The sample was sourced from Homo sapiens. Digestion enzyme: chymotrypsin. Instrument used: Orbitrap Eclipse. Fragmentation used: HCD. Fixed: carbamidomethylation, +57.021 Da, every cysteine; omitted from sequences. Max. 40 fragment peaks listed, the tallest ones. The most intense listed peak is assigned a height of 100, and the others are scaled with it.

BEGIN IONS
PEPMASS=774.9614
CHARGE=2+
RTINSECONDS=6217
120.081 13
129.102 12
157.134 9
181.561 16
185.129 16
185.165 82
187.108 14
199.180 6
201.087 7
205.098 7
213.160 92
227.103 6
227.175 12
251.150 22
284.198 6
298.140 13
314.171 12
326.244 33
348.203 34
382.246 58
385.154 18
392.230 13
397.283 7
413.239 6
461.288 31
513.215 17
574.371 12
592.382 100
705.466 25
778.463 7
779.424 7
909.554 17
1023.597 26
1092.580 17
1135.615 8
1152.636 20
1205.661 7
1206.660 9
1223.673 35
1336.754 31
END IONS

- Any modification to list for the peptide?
  No.

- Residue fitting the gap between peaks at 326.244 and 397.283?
  The interval measures 71.039 and matches alanine (A), residue mass 71.037.

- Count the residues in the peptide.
  Its length is 14 residues.

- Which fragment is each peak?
  120.081 is F immonium, 157.134 is internal LA-CO, 185.129 is internal LA, 185.165 is a2, 201.087 is internal AE, 205.098 is internal GF, 213.160 is b2, 227.175 is y2-H2O, 251.150 is internal IH, 314.171 is internal LAE, 326.244 is b3, 348.203 is internal PIH, 382.246 is y3, 397.283 is b4, 461.288 is internal LPIH, 592.382 is y5, 705.466 is y6, 909.554 is y8, 1023.597 is y9, 1135.615 is y10-NH3, 1152.636 is y10, 1205.661 is y11-H2O, 1206.660 is y11-NH3, 1223.673 is y11, 1336.754 is y12

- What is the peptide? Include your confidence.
  VILAENGFLPIHLL, probability 99%

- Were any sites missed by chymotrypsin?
  3, namely after L3, F8 and L13.

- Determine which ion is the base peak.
  The ion at m/z 592.382 is y5, corresponding to the last 5 residues (PIHLL), charge 1+.

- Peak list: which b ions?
  b2, b3 and b4.